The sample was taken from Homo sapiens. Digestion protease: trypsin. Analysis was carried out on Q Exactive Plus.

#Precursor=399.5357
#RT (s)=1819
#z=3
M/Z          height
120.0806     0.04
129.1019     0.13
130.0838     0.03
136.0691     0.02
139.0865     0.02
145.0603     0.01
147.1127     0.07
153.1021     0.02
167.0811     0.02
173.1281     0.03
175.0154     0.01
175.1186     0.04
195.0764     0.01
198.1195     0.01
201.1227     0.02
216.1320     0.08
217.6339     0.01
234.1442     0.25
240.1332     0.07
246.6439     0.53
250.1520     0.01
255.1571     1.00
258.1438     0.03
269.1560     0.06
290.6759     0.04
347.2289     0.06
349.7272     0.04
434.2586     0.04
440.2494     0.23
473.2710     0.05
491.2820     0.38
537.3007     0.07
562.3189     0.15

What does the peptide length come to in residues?
11 residues long.

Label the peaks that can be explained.
147.11 → y1 +K
234.14 → y2 +S
347.23 → y3 +I
434.26 → y4 +S
217.63 → y4^2
491.28 → y5 +G
562.32 → y6 +A
258.14 → b2 +KE
129.10 → y1-H2O
130.08 → y1-NH3
216.13 → y2-H2O
473.27 → y5-H2O
240.13 → b2-H2O
440.25 → b4-H3PO4
537.30 → b5-H3PO4
269.16 → b5-H3PO4^2
145.06 → internal GS
173.13 → internal SI-CO
201.12 → internal SI

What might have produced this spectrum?
KELS(+79.97)PAGSISK - 0.99

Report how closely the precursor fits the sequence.
The calculated m/z is 399.5356, so the error is +0.3 ppm.

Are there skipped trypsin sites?
1 (after K1).

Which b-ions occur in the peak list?
b2.